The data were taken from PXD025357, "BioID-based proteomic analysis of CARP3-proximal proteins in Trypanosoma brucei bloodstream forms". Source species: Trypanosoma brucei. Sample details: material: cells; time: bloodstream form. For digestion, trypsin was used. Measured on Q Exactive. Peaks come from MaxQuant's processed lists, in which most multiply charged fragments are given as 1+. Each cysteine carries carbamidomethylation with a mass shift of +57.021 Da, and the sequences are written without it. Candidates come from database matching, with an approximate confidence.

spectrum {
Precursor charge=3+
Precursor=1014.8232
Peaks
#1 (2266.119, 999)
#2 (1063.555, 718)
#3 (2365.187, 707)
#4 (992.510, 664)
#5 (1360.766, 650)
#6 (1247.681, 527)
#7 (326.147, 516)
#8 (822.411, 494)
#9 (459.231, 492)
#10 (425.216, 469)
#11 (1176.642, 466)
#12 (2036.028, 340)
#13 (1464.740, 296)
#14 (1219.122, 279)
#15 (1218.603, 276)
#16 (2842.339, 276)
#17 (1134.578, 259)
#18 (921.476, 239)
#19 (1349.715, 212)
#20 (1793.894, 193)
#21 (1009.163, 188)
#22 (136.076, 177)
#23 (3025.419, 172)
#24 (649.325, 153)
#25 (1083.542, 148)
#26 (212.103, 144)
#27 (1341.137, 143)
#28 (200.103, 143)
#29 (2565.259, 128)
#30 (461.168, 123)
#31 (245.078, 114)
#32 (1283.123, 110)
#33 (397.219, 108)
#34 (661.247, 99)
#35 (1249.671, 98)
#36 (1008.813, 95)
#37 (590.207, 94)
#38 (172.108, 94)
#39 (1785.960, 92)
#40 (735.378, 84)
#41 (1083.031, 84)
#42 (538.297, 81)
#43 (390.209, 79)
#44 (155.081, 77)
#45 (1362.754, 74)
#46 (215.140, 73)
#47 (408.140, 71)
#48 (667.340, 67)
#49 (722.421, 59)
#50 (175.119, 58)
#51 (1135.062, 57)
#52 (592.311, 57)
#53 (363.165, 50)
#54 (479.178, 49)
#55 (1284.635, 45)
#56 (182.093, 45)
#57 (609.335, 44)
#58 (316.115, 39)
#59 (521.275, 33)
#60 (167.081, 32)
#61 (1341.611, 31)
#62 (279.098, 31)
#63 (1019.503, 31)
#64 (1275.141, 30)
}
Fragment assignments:
175.12 y1+ +R
1349.72 y11+
1464.74 y12+ +D
1793.89 y15+ +TLD
2036.03 y17+ +LE
1083.03 y18++ +E
2266.12 y19+ +T
2365.19 y20+ +V
1218.60 y21++ +A
2565.26 y22+ +E
1283.12 y22++
200.10 b2+ +QA
363.17 b3+ +Y
182.09 b2-H2O+
461.17 b4-NH3+
590.21 b5-NH3+
661.25 b6-NH3+
172.11 a2+
1008.81 precursor-H2O+++
316.12 internal DEA
408.14 internal YDE
479.18 internal AYDE
136.08 immonium Y
1083.54 y18++ M+1
Proposed peptide: QAYDEAVTELETLDDEAYRESNLIVR
Estimated confidence: fairly high, 90%
PTMs: none
Elemental formula: C130H204N34O50
Calculated mass: 3041.4466 Da
Intensity explained: 36%
Bond coverage: 12 of 25
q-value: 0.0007
From protein: 14-3-3-like protein, putative (Tb11.01.1290, Q383X6)
Residues: 221-246
Order not fixed by the main ion series: Q1-A2, L10-E11, T12-D14, E16-V25